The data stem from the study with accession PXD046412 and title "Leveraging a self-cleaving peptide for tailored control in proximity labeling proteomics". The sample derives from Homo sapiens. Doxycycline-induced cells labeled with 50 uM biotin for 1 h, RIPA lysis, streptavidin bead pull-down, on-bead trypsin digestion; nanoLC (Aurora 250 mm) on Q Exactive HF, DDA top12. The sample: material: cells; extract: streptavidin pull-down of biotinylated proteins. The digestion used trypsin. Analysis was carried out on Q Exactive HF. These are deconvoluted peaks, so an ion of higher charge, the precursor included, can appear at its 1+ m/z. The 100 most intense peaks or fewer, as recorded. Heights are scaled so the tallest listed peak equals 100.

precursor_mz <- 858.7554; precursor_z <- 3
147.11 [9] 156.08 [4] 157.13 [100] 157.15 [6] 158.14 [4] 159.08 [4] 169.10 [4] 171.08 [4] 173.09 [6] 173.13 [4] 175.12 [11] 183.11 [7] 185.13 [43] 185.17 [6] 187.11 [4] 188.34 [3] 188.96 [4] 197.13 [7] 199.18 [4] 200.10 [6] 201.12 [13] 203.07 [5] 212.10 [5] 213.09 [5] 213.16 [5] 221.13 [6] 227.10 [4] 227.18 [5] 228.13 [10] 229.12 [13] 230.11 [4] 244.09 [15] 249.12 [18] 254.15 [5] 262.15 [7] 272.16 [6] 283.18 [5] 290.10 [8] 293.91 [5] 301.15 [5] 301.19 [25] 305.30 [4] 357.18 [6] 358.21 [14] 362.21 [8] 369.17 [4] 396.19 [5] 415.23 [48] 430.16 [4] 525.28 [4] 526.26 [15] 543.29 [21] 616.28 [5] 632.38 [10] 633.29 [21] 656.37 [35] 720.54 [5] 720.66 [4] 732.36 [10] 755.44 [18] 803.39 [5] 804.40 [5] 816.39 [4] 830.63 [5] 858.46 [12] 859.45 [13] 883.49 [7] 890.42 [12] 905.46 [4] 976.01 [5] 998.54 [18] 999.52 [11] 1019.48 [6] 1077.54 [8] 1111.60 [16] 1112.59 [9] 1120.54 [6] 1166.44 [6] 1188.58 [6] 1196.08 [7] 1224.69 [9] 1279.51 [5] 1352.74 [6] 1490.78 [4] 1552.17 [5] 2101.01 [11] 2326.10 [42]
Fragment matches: 147.11 y1; 301.19 y3; 358.21 y4; 415.23 y5; 543.29 y6; 656.37 y7; 755.44 y8; 883.49 y9; 998.54 y10; 1111.60 y11; 1224.69 y12; 1352.74 y13; 2101.01 y19; 185.13 b2; 272.16 b3; 187.11 y2-NH3; 283.18 y3-H2O; 526.26 y6-NH3; 254.15 b3-H2O; 369.17 b4-H2O; 157.13 a2; 173.13 internal LS-CO; 183.11 internal LS-H2O; 185.17 internal VL-CO; 201.12 internal LS; 203.07 internal SD; 212.10 internal GGP; 213.16 internal VL; 227.18 internal II; 228.13 internal QV; 229.12 internal ID; 244.09 internal DQ; 290.10 internal SDS; 357.18 internal IDQ; 158.14 a2 iso1
Ranking:
#1 ALSDSSTEFM[Oxidation]HQIIDQVLQGGPGK [0.99]
Mods: oxidation on M10
Elemental formula: C110H176N30O39S
Matched intensity: 58%
Cleavages seen: 15 of 23
Protein match: Calmin (CLMN, Q96JQ2)
Cleavage: one end was not made by the enzyme
Stretches of unproven order: A1-L2, D4-S5, S6-H11, P22-G23